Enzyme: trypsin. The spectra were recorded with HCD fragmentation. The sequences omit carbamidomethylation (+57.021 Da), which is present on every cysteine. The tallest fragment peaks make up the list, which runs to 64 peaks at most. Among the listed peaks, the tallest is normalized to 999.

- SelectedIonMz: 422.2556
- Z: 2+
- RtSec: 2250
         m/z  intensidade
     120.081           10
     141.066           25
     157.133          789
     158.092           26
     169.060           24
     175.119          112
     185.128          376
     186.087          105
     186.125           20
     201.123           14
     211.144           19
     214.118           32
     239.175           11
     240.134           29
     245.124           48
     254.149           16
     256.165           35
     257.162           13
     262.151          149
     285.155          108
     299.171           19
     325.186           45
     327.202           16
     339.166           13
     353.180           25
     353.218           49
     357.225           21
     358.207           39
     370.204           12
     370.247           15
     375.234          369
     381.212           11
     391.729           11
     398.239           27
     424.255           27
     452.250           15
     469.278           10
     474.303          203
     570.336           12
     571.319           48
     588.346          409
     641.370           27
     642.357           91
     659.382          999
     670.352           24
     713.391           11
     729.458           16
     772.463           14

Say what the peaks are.
mz,ion
175.119,y1+ +R
262.151,y2+ +S
375.234,y3+ +I
474.303,y4+ +V
588.346,y5+ +N
659.382,y6+ +A
772.463,y7+ +L
185.128,b2+ +AL
256.165,b3+ +A
370.204,b4+ +N
469.278,b5+ +V
158.092,y1-NH3+
245.124,y2-NH3+
357.225,y3-H2O+
358.207,y3-NH3+
570.336,y5-H2O+
571.319,y5-NH3+
641.370,y6-H2O+
642.357,y6-NH3+
353.180,b4-NH3+
452.250,b5-NH3+
157.133,a2+
186.087,int(AN)
186.125,int(NV-CO)
201.123,int(IS)
214.118,int(NV)
285.155,int(ANV)
299.171,int(LAN)
327.202,int(NVI)
398.239,int(LANV)

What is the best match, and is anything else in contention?
1. ALANVISR (99%)

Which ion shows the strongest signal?
The peak at m/z 659.382 is assigned to y6+, which represents the last 6 residues (ANVISR), charge 1+.

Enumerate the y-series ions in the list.
y1, y2, y3, y4, y5, y6 and y7.

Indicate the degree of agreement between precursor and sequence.
The calculated m/z is 422.2560, so the error is -0.9 ppm.

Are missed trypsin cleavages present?
None.